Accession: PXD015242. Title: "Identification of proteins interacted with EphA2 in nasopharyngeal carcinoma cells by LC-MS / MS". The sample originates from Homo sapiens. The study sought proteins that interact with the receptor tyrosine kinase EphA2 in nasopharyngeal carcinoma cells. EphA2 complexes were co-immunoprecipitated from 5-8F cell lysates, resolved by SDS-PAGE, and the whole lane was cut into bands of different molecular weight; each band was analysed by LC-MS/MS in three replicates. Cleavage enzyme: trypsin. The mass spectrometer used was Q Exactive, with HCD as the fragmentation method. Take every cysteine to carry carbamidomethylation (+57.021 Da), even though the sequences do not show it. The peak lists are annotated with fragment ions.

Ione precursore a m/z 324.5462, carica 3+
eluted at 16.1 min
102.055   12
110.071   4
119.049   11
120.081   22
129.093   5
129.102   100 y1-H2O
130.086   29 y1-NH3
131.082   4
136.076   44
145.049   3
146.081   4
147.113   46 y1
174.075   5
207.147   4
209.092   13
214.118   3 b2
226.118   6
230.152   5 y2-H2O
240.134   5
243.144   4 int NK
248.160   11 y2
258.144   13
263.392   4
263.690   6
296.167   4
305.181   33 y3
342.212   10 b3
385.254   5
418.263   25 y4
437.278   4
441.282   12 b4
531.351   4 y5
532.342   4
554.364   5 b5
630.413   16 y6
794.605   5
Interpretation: VNKVIIGTK [0.99]
Molecular formula: C44H82N12O12
Calculated monoisotopic mass: 970.6175 Da
Backbone bonds with an ion: 7 of 8
Source protein: Translation initiation factor eIF2B subunit beta (EIF2B2, P49770)